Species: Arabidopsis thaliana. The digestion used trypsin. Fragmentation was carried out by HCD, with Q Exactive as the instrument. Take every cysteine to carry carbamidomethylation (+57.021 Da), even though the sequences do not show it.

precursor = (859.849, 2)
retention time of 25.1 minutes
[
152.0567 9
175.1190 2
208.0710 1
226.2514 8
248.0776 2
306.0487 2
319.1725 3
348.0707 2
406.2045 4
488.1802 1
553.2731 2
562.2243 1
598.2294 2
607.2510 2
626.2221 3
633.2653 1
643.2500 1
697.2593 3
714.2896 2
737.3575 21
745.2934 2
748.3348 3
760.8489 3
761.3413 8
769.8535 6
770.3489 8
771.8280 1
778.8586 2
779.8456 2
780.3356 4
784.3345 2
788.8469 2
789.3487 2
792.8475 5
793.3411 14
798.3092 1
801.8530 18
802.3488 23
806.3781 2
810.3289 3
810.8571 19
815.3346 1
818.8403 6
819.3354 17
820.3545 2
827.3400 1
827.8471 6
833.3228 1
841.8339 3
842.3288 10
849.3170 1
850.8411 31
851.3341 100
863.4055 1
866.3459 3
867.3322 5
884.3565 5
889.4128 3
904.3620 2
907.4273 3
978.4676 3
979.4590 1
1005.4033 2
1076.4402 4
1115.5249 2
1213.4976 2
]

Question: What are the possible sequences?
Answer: QTM(ox)EHATS(ph)PSFSGSR, almost certain, 99%

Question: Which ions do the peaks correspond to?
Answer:
  175.1190 y1
  319.1725 y3
  406.2045 y4
  488.1802 b4-H2O
  553.2731 y5
  607.2510 y11++
  626.2221 b5-NH3
  643.2500 b5
  697.2593 b6-NH3
  714.2896 b6
  737.3575 y7
  745.2934 y13++
  798.3092 b7-NH3
  806.3781 y8-H3PO4
  810.8571 precursor-H3PO4++
  815.3346 b7
  827.8471 precursor-CH4SO++
  850.8411 precursor-H2O++
  851.3341 precursor-NH3++
  884.3565 b8-H3PO4
  904.3620 y8
  907.4273 y9-H3PO4
  978.4676 y10-H3PO4
  1005.4033 y9
  1076.4402 y10
  1115.5249 y11-H3PO4
  1213.4976 y11

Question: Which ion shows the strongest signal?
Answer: m/z 851.3341 is assigned as precursor-NH3++, that is, the whole peptide after loss of ammonia.

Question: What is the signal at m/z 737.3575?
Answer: For m/z 737.3575, the assignment is y7: the last 7 residues (PSFSGSR), charge 1+.